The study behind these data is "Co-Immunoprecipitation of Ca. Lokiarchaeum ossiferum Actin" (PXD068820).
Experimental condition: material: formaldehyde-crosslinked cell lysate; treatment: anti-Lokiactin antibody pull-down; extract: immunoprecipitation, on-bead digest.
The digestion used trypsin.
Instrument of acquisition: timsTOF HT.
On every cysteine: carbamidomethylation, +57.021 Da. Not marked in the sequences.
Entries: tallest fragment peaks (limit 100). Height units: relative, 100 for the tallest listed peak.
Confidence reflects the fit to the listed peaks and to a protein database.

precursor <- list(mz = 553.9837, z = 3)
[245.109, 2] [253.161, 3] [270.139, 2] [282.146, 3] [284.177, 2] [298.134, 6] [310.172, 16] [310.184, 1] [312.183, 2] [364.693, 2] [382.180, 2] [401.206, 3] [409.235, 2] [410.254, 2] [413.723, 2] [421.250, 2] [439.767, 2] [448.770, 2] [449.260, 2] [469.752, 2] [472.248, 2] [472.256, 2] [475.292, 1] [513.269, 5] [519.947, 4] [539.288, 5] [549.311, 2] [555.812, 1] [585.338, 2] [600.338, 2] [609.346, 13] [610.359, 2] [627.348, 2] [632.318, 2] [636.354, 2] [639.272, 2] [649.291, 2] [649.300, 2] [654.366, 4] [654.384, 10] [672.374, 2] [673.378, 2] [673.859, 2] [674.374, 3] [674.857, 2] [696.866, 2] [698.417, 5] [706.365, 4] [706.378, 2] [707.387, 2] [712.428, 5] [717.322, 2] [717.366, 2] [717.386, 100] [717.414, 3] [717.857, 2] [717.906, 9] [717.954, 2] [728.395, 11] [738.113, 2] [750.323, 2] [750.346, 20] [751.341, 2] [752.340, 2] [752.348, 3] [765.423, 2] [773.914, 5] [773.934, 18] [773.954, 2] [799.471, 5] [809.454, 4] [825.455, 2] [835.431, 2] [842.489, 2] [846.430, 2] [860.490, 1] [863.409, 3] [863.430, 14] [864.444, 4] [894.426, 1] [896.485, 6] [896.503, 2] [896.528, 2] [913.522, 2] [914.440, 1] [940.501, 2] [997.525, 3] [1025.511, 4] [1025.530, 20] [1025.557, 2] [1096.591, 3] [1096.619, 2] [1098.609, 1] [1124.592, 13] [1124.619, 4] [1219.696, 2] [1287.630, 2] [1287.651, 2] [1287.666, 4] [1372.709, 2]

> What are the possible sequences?
LISELRLEPAEVYK 99%

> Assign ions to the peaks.
  717.386 y12++
  773.934 y13++
  310.172 y2
  609.346 y10++
  712.428 b6
  600.338 y10-H2O++
  835.431 y7
  765.423 y13-NH3++
  673.859 y11++
  706.378 y6

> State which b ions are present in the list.
b6.

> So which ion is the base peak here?
The ion at m/z 717.386 is y12++, corresponding to the last 12 residues (SELRLEPAEVYK), charge 2+.

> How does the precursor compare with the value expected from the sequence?
Compared with the calculated m/z (553.9821), the error amounts to +3.0 ppm.